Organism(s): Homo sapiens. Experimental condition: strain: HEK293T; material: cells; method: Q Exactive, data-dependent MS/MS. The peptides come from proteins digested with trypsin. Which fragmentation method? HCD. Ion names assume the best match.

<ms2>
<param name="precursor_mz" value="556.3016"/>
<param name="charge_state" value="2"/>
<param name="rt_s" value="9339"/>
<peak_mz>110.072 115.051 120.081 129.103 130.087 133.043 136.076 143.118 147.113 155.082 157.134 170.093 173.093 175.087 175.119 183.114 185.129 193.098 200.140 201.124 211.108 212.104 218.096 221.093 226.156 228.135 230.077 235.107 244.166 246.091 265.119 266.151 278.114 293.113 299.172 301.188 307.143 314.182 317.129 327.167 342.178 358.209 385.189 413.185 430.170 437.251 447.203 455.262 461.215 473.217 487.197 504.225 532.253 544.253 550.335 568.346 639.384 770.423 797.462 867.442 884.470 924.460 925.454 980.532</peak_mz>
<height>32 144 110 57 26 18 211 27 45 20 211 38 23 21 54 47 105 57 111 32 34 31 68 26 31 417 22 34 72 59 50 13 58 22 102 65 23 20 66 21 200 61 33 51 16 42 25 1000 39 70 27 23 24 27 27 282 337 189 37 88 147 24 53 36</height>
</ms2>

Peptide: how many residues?
11 residues in total.

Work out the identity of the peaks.
147.113 is y1 +K; 244.166 is y2 +P; 301.188 is y3 +G; 358.209 is y4 +G; 455.262 is y5 +P; 568.346 is y6 +I; 639.384 is y7 +A; 770.423 is y8 +M; 884.470 is y9 +N; 115.051 is b1 +[Carbamyl]-A; 228.135 is b2 +L; 342.178 is b3 +N; 473.217 is b4 +M; 544.253 is b5 +A; 129.103 is y1-18; 130.087 is y1-17; 226.156 is y2-18; 867.442 is y9-17; 980.532 is y10-17; 200.140 is a2; 314.182 is a3; 155.082 is internal-PG; 157.134 is internal-AI-28; 185.129 is internal-AI; 212.104 is internal-PGG; 218.096 is internal-NM-28; 246.091 is internal-NM; 317.129 is internal-NMA

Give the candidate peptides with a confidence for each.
{"[Carbamyl]-ALNMAIPGGPK": "99%"}

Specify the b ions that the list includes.
b1, b2, b3, b4 and b5.

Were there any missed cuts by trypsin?
It has none.

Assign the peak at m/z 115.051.
The m/z 115.051 peak is b1, meaning the first residue (A), charge 1+.